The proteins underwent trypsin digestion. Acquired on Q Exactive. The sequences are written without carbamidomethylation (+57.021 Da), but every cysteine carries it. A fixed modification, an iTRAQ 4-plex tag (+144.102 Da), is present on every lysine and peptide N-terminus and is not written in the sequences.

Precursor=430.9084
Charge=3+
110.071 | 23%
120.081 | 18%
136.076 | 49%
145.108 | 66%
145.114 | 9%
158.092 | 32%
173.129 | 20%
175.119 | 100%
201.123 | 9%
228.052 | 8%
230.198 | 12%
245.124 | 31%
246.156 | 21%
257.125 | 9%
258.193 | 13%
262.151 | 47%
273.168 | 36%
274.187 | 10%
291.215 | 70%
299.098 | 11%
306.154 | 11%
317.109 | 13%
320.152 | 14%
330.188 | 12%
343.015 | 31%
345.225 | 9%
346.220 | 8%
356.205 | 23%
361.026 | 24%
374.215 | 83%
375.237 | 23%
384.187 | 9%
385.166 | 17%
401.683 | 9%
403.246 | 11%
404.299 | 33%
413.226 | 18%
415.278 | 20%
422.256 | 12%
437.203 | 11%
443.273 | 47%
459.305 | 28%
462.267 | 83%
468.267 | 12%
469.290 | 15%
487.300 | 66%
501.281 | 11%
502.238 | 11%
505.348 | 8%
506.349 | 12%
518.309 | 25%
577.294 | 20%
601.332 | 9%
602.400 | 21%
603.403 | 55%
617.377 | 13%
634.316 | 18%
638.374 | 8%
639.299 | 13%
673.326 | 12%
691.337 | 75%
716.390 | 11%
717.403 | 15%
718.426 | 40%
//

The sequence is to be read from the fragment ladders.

The precursor at m/z 430.9084 with charge 3+ has a neutral mass of 1289.703 Da.

Take water plus a proton (19.018) as the start and read the y series from the C-terminus:
y1 175.119: +156.101 = R
y2 262.151: +87.032 = S
y3 375.237: +113.086 = L/I
y4 462.267: +87.030 = S
y5 577.294: +115.027 = D
y6 634.316: +57.022 = G
y7 691.337: +57.021 = G
Remainder from the last y ion to MH+: 599.37 = a gap of unknown composition

b series read N-terminus first; origin at a proton (1.007):
b1 273.168: +272.161 = Q with the terminal +144.10
b2 374.215: +101.047 = T
b3 487.300: +113.085 = L/I

b 487.300 plus y 691.337 differs from the neutral mass plus two protons by 113.08 = L/I

Matched to QTLLGGDSISR, 1289.706 Da calc. The ladders do not distinguish L from I.

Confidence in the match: 0.99
Peak identities: 145.108 cleaved tag, 158.092 y1-NH3, 173.129 int(SI-CO), 175.119 y1, 201.123 int(SI), 245.124 y2-NH3, 262.151 y2, 273.168 b1, 317.109 int(GGDS), 346.220 a2, 356.205 b2-H2O, 374.215 b2, 375.237 y3, 459.305 a3, 462.267 y4, 469.290 b3-H2O, 487.300 b3, 577.294 y5, 634.316 y6, 673.326 y7-H2O, 691.337 y7